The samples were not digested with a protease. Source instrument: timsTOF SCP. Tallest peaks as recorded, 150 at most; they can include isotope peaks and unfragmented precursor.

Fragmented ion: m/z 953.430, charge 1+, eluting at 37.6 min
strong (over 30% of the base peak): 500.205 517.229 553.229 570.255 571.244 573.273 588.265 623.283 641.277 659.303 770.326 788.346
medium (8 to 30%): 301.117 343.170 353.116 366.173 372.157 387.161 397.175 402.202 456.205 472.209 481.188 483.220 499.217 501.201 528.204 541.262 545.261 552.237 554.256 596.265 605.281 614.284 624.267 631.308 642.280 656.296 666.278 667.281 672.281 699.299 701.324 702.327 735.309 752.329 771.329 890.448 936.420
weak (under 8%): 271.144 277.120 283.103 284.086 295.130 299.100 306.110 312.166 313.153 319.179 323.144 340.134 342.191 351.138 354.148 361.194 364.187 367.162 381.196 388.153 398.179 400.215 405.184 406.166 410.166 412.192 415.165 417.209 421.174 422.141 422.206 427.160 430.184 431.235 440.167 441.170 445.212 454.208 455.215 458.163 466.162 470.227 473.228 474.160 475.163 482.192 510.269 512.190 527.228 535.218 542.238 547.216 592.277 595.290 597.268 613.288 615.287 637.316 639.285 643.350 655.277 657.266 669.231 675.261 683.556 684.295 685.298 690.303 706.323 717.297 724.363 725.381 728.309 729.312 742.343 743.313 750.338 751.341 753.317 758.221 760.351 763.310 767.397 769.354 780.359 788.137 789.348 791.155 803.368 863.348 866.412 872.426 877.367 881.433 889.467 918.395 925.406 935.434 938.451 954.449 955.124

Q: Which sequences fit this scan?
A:
1. SSINDAAEF (confident)

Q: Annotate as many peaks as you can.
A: 277.120 y2-H2O, 295.130 y2, 301.117 internal NDA, 366.173 y3, 372.157 internal NDAA, 402.202 b4, 499.217 b5-H2O, 500.205 b5-NH3, 501.201 b5-NH3 13C, 517.229 b5, 552.237 y5, 570.255 b6-H2O, 571.244 b6-NH3, 588.265 b6, 631.308 a7, 659.303 b7, 666.278 y6, 667.281 y6 13C, 760.351 a8, 770.326 b8-H2O, 771.329 b8-H2O 13C, 788.346 b8, 789.348 b8 13C

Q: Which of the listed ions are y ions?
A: y2, y3, y5 and y6.

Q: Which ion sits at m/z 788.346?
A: The peak at m/z 788.346 is the ion b8, which here means the first 8 residues (SSINDAAE), charge 1+.

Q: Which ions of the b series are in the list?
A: b4, b5, b6, b7 and b8.